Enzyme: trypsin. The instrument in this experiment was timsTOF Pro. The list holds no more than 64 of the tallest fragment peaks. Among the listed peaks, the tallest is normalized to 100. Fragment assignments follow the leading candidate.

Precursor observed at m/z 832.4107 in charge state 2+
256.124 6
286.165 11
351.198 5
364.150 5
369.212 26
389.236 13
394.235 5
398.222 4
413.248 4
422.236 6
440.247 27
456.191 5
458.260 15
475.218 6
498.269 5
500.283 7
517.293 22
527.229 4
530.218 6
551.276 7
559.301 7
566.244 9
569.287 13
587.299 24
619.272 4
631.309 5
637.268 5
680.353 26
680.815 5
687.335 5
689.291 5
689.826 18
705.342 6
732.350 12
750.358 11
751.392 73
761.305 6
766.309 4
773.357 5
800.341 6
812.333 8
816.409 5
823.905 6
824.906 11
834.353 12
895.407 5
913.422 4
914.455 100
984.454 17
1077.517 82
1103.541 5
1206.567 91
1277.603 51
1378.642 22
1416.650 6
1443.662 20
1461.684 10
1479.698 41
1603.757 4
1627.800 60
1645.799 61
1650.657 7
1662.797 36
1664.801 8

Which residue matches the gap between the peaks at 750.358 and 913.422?
The difference is 163.064, which corresponds to tyrosine (Y), residue mass 163.063.

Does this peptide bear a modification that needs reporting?
No, there is none to report.

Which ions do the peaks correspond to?
389.236	y3
517.293	y4
680.353	y5
751.392	y6
914.455	y7
1077.517	y8
1206.567	y9
1277.603	y10
1378.642	y11
689.826	y11^2
1479.698	y12
458.260	b5
587.299	b6
750.358	b7
913.422	b8
984.454	b9
680.815	y11-18^2
1461.684	y12-18
369.212	b4-18
440.247	b5-18
569.287	b6-18
732.350	b7-18
895.407	b8-18
559.301	a6
823.905	precursor-17^2
364.150	AEY internal

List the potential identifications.
ALTTAEYYAYQLEK (99%)

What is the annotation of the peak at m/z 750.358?
The peak at m/z 750.358 is assigned to b7, which represents the first 7 residues (ALTTAEY), charge 1+.

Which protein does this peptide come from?
Vacuolar proton pump subunit B (PDIGIT_LOCUS1284, A0A9W4U5X3), residues 250 to 263.